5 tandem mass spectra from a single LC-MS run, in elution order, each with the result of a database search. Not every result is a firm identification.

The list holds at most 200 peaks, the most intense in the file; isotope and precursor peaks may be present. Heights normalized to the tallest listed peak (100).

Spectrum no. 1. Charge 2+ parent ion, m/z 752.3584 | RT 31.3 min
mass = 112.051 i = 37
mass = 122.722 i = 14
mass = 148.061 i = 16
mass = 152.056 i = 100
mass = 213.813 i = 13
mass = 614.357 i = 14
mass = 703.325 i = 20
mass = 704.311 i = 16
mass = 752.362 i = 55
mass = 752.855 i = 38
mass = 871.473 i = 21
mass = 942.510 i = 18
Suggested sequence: VDM(+15.99)EAAGEAPANKGK
Confidence in the match: 60%
Interpreted peaks:
614.357 → y6
752.362 → parent^2+
871.473 → y9
942.510 → y10

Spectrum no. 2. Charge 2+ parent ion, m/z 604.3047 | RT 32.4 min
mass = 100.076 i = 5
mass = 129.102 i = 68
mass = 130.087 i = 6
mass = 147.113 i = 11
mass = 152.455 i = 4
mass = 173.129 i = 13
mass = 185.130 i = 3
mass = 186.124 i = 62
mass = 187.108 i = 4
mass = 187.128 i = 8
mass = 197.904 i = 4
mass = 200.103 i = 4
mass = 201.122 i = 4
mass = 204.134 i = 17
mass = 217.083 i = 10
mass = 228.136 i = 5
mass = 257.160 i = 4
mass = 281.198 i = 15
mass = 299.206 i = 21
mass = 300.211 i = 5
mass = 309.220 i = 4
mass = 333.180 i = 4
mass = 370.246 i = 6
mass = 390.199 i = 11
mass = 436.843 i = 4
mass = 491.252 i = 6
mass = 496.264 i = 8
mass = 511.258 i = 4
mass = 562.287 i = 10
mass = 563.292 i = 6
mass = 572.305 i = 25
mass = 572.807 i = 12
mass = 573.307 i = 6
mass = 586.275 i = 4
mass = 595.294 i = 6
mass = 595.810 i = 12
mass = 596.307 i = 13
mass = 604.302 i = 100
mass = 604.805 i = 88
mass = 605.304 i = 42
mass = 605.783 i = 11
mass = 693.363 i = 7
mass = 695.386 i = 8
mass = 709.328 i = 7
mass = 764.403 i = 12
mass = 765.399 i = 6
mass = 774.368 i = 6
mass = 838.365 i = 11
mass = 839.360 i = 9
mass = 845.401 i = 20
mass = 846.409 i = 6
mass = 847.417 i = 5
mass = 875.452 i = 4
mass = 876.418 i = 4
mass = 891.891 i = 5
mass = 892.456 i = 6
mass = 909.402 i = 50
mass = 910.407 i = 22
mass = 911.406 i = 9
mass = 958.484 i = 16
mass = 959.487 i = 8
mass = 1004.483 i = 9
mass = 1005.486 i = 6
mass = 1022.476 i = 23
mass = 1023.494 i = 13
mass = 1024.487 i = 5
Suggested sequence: GKIAEM(+15.99)ATGEGK
Confidence in the match: 99%
Share of listed intensity explained: 79%
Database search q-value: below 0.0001
Interpreted peaks:
129.102 → y1-H2O
130.087 → y1-NH3
147.113 → y1
185.130 → IA internal
186.124 → b2
187.108 → y2-NH3
187.128 → b2 13C
204.134 → y2
281.198 → b3-H2O
299.206 → b3
300.211 → b3 13C
333.180 → y3
370.246 → b4
390.199 → y4
491.252 → y5
562.287 → y6
563.292 → y6 13C
572.305 → parent-CH4SO^2+
572.807 → parent-CH4SO^2+ 13C
573.307 → parent-CH4SO^2+ 13C2
595.294 → parent-H2O^2+
604.302 → parent^2+
604.805 → parent^2+ 13C
605.304 → parent^2+ 13C2
709.328 → y7
774.368 → y8-CH4SO
838.365 → y8
845.401 → y9-CH4SO
846.409 → y9-CH4SO 13C
847.417 → y9-CH4SO 13C2
909.402 → y9
910.407 → y9 13C
911.406 → y9 13C2
958.484 → y10-CH4SO
959.487 → y10-CH4SO 13C
1004.483 → b10
1005.486 → b10 13C
1022.476 → y10

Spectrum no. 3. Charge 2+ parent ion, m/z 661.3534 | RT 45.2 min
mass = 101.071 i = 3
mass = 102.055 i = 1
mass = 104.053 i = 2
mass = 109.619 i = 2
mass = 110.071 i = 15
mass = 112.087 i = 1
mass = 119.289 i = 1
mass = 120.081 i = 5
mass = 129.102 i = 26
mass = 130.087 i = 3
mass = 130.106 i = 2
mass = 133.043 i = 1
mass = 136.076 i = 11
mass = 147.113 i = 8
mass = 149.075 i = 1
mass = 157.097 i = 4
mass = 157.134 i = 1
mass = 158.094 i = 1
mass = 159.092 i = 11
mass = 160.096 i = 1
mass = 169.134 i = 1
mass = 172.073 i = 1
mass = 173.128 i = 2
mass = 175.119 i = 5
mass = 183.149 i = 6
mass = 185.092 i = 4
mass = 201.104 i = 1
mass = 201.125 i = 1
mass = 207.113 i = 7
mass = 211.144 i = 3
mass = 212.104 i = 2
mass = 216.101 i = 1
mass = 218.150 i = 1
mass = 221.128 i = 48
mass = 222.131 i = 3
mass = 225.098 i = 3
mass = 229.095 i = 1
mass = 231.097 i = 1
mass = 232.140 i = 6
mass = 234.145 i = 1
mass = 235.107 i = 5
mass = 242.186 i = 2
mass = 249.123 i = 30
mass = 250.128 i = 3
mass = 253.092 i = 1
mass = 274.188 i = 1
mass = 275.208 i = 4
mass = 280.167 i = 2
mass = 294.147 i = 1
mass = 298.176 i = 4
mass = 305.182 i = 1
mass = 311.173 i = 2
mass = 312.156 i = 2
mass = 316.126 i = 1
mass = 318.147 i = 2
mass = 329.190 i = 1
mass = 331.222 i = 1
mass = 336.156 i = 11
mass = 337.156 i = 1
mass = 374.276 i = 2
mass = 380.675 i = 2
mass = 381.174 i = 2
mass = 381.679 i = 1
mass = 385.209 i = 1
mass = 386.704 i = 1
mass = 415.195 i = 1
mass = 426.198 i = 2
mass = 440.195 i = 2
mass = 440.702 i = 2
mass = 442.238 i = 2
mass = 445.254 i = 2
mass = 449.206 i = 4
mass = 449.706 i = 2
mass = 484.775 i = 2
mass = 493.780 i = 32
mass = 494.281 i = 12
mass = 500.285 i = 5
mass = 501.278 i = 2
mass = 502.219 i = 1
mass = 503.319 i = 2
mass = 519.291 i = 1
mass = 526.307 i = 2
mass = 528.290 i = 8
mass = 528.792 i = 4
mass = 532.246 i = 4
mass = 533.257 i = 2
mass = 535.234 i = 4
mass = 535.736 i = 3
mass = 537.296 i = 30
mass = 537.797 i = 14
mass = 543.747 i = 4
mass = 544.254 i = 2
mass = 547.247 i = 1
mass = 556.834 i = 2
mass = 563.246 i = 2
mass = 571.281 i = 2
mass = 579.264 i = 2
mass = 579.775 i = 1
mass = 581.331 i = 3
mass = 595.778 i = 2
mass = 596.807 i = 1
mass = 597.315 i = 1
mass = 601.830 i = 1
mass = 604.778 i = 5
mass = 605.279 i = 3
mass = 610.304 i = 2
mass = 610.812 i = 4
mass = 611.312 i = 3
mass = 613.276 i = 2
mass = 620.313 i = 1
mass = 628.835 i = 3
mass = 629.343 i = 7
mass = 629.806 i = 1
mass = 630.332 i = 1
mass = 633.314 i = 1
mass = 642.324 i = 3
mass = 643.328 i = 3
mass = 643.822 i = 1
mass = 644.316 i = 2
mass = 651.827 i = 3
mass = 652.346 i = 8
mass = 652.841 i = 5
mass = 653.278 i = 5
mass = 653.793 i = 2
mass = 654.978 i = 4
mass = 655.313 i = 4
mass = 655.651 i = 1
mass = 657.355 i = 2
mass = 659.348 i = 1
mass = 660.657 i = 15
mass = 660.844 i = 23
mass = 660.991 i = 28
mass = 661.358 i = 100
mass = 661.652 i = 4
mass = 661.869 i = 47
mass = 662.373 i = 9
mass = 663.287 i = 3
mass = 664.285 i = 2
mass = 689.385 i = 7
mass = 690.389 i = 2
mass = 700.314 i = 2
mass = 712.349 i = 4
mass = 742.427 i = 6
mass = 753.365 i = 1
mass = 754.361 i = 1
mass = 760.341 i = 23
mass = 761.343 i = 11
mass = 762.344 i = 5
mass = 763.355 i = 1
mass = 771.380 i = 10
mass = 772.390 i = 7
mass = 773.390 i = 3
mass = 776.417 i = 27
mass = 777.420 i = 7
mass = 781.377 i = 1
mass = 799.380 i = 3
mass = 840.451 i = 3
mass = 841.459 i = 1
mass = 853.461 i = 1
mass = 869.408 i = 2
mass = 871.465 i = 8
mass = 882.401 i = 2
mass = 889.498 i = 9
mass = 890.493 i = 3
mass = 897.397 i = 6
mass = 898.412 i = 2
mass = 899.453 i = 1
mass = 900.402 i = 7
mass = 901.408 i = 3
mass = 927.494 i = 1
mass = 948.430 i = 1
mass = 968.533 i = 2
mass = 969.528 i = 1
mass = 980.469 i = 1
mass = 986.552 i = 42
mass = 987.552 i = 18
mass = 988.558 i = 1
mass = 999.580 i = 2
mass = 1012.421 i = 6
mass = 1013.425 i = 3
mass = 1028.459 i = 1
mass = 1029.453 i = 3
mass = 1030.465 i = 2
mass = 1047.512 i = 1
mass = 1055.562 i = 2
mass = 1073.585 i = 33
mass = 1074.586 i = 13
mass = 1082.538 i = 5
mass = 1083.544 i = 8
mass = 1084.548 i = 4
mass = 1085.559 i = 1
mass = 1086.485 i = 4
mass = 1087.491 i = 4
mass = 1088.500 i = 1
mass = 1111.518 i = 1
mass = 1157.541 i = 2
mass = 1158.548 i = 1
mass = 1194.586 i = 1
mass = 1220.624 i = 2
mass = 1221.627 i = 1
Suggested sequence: TFSPISGEEVKK
Confidence in the match: 99%
Share of listed intensity explained: 51%
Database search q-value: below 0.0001
Interpreted peaks:
102.055 → immonium E
120.081 → immonium F
129.102 → y1-H2O
130.087 → y1-NH3
130.106 → y1-H2O 13C
147.113 → y1
157.097 → SP-CO internal
173.128 → IS-CO internal
183.149 → PI-CO internal
185.092 → SP internal
201.125 → IS internal
207.113 → FS-CO internal
211.144 → PI internal
221.128 → a2
222.131 → a2 13C
235.107 → FS internal
249.123 → b2
250.128 → b2 13C
275.208 → y2
280.167 → SPI-H2O internal
298.176 → SPI internal
318.147 → b3-H2O
336.156 → b3
337.156 → b3 13C
374.276 → y3
385.209 → SPIS internal
415.195 → b4-H2O
445.254 → y8^2+
484.775 → y9-H2O^2+
493.780 → y9^2+
494.281 → y9^2+ 13C
503.319 → y4
537.296 → y10^2+
537.797 → y10^2+ 13C
601.830 → y11-H2O^2+
652.346 → parent-H2O^2+
652.841 → parent-H2O^2+ 13C
661.358 → parent^2+
689.385 → y6
690.389 → y6 13C
776.417 → y7
777.420 → y7 13C
889.498 → y8
890.493 → y8 13C
948.430 → b9
968.533 → y9-H2O
969.528 → y9-H2O 13C
986.552 → y9
987.552 → y9 13C
988.558 → y9 13C2
1073.585 → y10
1074.586 → y10 13C
Another precursor seems to contribute: NRGVVMNPVDHPMGGGEGR (3+, m/z 660.32): y1 175.119, y2 232.140, b5 526.307, y6 532.246, b6 657.355, y7 663.287, y8 760.341, y9 897.397, y10 1012.421, b10 1082.538

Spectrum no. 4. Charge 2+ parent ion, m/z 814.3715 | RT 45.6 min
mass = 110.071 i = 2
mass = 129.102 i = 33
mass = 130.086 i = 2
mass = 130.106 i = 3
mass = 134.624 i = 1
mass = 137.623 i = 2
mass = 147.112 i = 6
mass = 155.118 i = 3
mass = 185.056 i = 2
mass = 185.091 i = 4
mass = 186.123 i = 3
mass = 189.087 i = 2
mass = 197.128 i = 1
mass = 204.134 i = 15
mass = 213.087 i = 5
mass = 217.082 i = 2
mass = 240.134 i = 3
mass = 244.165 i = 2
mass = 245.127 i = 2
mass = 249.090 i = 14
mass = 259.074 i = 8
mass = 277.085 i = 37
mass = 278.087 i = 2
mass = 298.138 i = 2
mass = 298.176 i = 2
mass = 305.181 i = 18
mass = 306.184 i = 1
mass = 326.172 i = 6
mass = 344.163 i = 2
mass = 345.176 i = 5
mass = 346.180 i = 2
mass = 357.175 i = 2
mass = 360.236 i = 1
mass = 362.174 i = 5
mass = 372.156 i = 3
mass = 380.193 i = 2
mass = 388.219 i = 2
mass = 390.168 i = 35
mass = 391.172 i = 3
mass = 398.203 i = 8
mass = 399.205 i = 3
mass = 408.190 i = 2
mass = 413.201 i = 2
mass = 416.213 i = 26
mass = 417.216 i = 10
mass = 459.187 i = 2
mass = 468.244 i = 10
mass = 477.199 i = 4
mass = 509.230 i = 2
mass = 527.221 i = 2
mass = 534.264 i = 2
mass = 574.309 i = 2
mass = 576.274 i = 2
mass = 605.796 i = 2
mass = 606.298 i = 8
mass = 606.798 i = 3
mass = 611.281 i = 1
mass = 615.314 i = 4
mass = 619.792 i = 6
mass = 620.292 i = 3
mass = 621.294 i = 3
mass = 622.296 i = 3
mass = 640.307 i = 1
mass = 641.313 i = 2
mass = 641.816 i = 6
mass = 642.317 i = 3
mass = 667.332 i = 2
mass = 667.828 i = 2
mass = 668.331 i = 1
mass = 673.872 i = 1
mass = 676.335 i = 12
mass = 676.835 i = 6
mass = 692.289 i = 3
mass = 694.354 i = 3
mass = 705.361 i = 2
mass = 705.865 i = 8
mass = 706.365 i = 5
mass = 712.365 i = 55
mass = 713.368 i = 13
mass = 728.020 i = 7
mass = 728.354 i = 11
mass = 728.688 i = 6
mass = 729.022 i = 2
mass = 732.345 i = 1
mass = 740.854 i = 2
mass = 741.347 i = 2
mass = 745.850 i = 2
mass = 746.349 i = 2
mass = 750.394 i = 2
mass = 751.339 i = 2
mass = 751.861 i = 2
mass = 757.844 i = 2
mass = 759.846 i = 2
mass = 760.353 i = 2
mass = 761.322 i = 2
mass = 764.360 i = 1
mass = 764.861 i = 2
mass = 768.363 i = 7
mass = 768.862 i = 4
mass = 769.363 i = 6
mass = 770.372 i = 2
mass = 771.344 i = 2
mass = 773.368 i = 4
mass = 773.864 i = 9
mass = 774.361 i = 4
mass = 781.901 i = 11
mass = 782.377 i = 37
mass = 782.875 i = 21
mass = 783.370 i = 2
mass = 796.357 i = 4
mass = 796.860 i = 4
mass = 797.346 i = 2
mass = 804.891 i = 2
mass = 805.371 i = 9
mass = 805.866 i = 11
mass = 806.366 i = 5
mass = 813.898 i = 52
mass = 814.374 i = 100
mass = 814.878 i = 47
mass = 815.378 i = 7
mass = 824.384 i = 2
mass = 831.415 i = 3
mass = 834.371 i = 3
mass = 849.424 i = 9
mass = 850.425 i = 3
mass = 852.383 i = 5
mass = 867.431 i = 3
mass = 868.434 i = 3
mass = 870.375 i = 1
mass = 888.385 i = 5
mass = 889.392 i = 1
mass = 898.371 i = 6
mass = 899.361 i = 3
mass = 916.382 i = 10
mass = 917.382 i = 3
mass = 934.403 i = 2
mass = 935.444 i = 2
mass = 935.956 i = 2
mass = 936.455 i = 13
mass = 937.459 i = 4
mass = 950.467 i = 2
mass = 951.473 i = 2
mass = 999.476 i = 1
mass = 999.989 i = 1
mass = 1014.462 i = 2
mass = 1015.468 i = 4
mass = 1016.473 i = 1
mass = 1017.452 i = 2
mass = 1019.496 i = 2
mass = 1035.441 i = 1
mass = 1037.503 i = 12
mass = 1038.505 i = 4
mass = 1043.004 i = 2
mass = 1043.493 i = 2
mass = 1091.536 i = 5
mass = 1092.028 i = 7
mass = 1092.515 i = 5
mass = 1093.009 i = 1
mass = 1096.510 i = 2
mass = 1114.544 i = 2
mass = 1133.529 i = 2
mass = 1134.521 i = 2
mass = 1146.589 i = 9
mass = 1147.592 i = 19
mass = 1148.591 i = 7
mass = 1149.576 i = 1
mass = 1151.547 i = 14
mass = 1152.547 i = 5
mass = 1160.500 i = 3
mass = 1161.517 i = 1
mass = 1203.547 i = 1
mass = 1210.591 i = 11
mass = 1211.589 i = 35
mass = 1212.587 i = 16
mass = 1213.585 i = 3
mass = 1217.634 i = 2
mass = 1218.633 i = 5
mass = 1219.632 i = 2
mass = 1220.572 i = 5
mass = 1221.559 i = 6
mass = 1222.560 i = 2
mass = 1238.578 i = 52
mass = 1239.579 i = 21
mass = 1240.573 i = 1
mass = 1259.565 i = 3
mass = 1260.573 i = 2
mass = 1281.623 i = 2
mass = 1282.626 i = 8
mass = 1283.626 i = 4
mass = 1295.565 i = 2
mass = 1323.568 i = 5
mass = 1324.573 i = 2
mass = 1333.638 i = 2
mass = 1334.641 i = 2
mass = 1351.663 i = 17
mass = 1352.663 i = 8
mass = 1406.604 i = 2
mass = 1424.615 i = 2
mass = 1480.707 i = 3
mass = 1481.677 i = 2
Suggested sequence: M(+15.99)EISNTSHPFYTGK
Confidence in the match: 99%
Share of listed intensity explained: 64%
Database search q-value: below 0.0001
Organism: Bacteroides intestinalis
Interpreted peaks:
110.071 → immonium H
129.102 → y1-H2O
130.086 → y1-NH3
130.106 → y1-H2O 13C
147.112 → y1
186.123 → y2-H2O
189.087 → TS internal
204.134 → y2
213.087 → b2-CH4SO
245.127 → PF internal
249.090 → a2
259.074 → b2-H2O
277.085 → b2
278.087 → b2 13C
305.181 → y3
306.184 → y3 13C
326.172 → b3-CH4SO
362.174 → a3
372.156 → b3-H2O
390.168 → b3
391.172 → b3 13C
408.190 → PFY internal
413.201 → b4-CH4SO
416.213 → y7-H2O^2+
459.187 → b4-H2O
468.244 → y4
477.199 → b4
576.274 → y10^2+
611.281 → y11-NH3^2+
615.314 → y5
619.792 → y11^2+
620.292 → y11^2+ 13C
667.332 → y12-H2O^2+
667.828 → y12-H2O^2+ 13C
668.331 → y12-H2O^2+ 13C2
676.335 → y12^2+
676.835 → y12^2+ 13C
692.289 → b6
694.354 → y6-H2O
712.365 → y6
713.368 → y6 13C
732.345 → y13-NH3^2+
740.854 → y13^2+
782.377 → parent-CH4SO^2+
782.875 → parent-CH4SO^2+ 13C
805.371 → parent-H2O^2+
805.866 → parent-NH3^2+
806.366 → parent-NH3^2+ 13C
814.374 → parent^2+
814.878 → parent^2+ 13C
815.378 → parent^2+ 13C2
831.415 → y7-H2O
849.424 → y7
850.425 → y7 13C
852.383 → b8-CH4SO
888.385 → a8
889.392 → a8 13C
898.371 → b8-H2O
899.361 → b8-NH3
916.382 → b8
917.382 → b8 13C
936.455 → y8
937.459 → y8 13C
1019.496 → y9-H2O
1037.503 → y9
1038.505 → y9 13C
1096.510 → b10-CH4SO
1133.529 → y10-H2O
1134.521 → y10-NH3
1151.547 → y10
1152.547 → y10 13C
1160.500 → b10
1220.572 → y11-H2O
1221.559 → y11-NH3
1222.560 → y11-NH3 13C
1238.578 → y11
1239.579 → y11 13C
1240.573 → y11 13C2
1259.565 → b11-CH4SO
1260.573 → b11-CH4SO 13C
1295.565 → a11
1323.568 → b11
1324.573 → b11 13C
1334.641 → y12-NH3
1351.663 → y12
1352.663 → y12 13C
1406.604 → b12-H2O
1424.615 → b12
1480.707 → y13
Another precursor seems to contribute: SEKAPVM(+15.99)VFSGTNSR (2+, m/z 813.40): b2 217.082, b3 345.176, y5 534.264, y6 621.294, y7 768.363, y8 867.431, y9 1014.462, y11 1210.591, y12 1281.623

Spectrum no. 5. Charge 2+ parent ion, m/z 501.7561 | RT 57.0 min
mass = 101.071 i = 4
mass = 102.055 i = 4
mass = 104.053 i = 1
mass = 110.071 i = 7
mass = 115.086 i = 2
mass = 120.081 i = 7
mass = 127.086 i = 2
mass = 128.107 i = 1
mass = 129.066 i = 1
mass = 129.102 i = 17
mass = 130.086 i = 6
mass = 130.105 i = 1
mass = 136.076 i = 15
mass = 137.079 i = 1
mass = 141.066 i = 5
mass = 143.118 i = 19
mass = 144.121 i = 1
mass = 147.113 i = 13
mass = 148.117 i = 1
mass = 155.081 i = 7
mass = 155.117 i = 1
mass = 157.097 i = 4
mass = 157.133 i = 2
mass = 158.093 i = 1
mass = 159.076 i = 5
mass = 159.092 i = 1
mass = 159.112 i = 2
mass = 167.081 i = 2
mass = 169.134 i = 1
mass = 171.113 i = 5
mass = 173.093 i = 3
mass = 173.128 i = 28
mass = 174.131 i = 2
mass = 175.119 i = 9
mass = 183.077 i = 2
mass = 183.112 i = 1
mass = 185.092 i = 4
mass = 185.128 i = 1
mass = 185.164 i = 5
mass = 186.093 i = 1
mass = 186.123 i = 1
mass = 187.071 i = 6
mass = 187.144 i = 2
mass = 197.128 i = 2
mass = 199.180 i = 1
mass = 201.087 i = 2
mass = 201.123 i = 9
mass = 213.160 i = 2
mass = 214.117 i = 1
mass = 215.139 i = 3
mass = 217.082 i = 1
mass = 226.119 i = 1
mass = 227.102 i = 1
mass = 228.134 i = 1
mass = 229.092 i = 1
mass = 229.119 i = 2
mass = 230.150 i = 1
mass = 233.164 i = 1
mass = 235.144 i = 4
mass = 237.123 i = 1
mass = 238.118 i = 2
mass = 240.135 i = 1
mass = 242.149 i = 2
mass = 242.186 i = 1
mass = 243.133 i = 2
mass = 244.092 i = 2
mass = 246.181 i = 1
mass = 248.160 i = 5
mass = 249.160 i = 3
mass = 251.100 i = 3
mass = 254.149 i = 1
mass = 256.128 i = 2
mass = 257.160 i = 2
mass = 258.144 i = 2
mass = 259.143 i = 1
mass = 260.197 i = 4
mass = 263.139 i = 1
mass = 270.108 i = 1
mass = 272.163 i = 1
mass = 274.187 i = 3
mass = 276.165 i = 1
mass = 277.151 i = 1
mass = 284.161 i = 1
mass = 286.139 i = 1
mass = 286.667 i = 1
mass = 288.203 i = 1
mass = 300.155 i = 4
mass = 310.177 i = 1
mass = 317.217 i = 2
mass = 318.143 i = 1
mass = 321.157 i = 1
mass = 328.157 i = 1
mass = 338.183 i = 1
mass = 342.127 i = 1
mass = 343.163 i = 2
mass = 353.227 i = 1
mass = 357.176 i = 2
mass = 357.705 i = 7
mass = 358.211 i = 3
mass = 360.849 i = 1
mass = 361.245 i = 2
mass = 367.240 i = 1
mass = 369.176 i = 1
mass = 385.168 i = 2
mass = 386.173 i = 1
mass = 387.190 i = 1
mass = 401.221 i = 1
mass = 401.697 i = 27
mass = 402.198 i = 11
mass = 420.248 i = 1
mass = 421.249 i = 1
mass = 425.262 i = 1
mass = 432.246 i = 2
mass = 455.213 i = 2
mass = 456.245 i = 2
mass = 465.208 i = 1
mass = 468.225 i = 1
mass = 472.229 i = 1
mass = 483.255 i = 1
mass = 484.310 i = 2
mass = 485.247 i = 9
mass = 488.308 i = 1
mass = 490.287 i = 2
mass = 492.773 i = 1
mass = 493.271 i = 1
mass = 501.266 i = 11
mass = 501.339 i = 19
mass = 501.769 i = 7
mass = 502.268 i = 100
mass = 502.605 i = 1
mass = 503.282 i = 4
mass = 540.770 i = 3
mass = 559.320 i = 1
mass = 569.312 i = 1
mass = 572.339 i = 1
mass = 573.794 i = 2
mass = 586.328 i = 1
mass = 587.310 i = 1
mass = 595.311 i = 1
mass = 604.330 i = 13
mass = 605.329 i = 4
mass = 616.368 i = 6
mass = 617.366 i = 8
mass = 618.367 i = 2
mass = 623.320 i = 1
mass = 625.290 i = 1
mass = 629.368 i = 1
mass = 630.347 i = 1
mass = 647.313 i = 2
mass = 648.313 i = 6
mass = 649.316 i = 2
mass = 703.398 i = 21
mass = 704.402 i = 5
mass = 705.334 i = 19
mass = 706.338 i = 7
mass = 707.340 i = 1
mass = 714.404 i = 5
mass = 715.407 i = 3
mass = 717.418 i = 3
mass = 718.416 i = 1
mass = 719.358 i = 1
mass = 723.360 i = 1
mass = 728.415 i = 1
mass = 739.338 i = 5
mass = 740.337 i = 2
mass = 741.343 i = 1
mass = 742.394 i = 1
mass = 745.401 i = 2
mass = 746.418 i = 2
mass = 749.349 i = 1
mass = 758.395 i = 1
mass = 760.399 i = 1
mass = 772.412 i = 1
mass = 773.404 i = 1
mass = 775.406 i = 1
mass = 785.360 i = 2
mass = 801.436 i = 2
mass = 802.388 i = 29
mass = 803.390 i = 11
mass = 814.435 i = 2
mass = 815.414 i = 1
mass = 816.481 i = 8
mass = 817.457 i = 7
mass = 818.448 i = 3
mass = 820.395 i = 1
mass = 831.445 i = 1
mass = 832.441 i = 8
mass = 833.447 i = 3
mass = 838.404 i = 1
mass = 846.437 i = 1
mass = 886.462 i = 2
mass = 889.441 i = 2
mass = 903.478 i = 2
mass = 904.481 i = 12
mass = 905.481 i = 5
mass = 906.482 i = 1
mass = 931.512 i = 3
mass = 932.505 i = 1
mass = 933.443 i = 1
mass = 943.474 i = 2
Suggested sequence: TVPGYFYR
Confidence in the match: 99%
Share of listed intensity explained: 26%
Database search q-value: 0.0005
Interpreted peaks:
120.081 → immonium F
136.076 → immonium Y
137.079 → immonium Y 13C
158.093 → y1-NH3
173.128 → a2
174.131 → a2 13C
175.119 → y1
183.112 → b2-H2O
201.123 → b2
254.149 → VPG internal
318.143 → PGY internal
321.157 → y2-NH3
338.183 → y2
401.697 → y6^2+
402.198 → y6^2+ 13C
468.225 → y3-NH3
485.247 → y3
647.313 → b6-H2O
648.313 → y4
649.316 → y4 13C
705.334 → y5
706.338 → y5 13C
707.340 → y5 13C2
785.360 → y6-NH3
802.388 → y6
803.390 → y6 13C
Another precursor seems to contribute: ADIVNEITK (2+, m/z 501.78): y1 147.113, b2 187.071, y2 248.160, b3 300.155, y3 361.245, y4 490.287, y5 604.330, y6 703.398, y7 816.481, y8 931.512

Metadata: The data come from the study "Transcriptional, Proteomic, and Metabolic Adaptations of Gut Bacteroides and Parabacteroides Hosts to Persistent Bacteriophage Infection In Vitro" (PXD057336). The sample was digested using trypsin. Which instrument and fragmentation? Orbitrap Exploris 480 and HCD.